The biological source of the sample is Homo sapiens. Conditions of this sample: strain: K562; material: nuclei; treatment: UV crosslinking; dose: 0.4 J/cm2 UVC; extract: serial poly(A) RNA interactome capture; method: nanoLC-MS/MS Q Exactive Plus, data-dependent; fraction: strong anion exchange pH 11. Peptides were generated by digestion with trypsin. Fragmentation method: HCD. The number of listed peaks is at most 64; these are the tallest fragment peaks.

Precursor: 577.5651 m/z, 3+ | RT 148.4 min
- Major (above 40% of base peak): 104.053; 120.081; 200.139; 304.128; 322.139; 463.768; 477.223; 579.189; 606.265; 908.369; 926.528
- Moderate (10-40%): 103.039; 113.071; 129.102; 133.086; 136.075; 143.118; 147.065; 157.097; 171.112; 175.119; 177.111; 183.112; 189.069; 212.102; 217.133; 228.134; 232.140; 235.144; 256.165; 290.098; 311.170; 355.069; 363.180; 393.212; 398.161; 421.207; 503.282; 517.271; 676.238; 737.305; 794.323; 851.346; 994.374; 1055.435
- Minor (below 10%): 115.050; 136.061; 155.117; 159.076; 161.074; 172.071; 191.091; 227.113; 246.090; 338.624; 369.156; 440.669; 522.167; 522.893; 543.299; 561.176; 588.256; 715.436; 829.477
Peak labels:
m/z 175.119: y1
m/z 232.140: y2
m/z 363.180: y3
m/z 477.223: y4
m/z 606.265: y5
m/z 737.305: y6
m/z 369.156: y6++
m/z 794.323: y7
m/z 851.346: y8
m/z 908.369: y9
m/z 1055.435: y10
m/z 189.069: b2
m/z 246.090: b3
m/z 522.167: b5
m/z 579.189: b6
m/z 676.238: b7
m/z 994.374: b11
m/z 588.256: y5-H2O
m/z 561.176: b6-H2O
m/z 161.074: a2
m/z 172.071: internal GGG
m/z 104.053: immonium M
m/z 120.081: immonium F
Peptide matches:
- MGGM(ox)EGPFGGGMENMGR, good, 90%
- M(ox)GGMEGPFGGGMENMGR, speculative, 10%
Modifications: oxidation on M4 | Elemental formula: C68H107N21O24S4 | Monoisotopic mass: 1729.6681 Da | Error: +3.1 ppm | Backbone bonds with an ion: 14 of 16 | Source protein: Heterogeneous nuclear ribonucleoprotein M (HNRNPM, P52272) | Location: 346-362 | Organism: Homo sapiens | Residues the ladder does not order: M1-G2, M4-E5